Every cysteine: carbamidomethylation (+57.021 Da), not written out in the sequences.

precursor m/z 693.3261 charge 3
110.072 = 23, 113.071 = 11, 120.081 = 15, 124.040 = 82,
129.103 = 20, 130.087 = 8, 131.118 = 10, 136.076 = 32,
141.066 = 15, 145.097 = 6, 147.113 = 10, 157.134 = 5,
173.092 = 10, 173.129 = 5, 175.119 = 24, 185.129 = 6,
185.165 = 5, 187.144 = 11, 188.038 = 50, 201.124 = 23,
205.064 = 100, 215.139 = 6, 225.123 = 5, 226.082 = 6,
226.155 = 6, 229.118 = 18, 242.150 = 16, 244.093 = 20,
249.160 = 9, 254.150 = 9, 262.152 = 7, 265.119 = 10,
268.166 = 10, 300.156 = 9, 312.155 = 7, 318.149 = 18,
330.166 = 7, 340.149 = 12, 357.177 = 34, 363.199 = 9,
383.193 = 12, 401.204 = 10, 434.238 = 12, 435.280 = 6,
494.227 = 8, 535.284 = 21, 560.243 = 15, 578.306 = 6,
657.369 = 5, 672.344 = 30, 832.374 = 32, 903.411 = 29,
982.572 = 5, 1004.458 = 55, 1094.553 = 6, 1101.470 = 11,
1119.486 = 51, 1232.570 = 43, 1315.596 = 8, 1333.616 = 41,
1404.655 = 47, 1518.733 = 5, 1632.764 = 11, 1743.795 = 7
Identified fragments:
b2 205.064
y9 1004.458
y10 1119.486
y13 1404.655
y11 1232.570
y12 1333.616
int. LQD 357.177
y7 832.374
y6 672.344
y8 903.411
y1 175.119
immonium H 110.072
int. DI-CO 201.124
y5 535.284
int. QD 244.093
b3 318.149
int. DI 229.118
int. LQ 242.150
b2-CH4SO 141.066
y10++ 560.243
y4 434.238
y10-H2O 1101.470
y15 1632.764
int. TL-CO 187.144
int. AT 173.092
int. DIAT 401.204
int. DIA 300.156
y3 363.199
b3-CH4SO 254.150
y12-H2O 1315.596
y2 262.152
int. TLD 330.166
int. TLD-H2O 312.155
y16-NH3 1743.795
int. TL 215.139
int. IA 185.129
int. AT-CO 145.097
int. IA-CO 157.134
Best hit: GM[+15.9949]LQDIATLDTACHTATSR
Confidence in the match: firm, 99%
Other contenders: none
PTMs: oxidation on M2; Formula: C83H140N26O32S2; Intensity explained: 69%; Bond coverage: 16 of 18; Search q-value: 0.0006; Precursor neutral mass: 2076.956 Da

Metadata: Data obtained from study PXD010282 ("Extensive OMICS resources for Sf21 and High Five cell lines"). The study covers Spodoptera frugiperda and Trichoplusia ni. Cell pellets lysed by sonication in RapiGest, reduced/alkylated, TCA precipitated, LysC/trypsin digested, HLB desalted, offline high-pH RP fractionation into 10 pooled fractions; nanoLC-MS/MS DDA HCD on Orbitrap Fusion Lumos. Recorded for this sample: strain: Sf21; material: cells; extract: tryptic peptides, high pH reversed-phase prefractionated; method: MaxQuant Andromeda peak list, HCD FTMS. The digestion used trypsin. Fragments with a clear isotope pattern were recalculated as singly charged ions.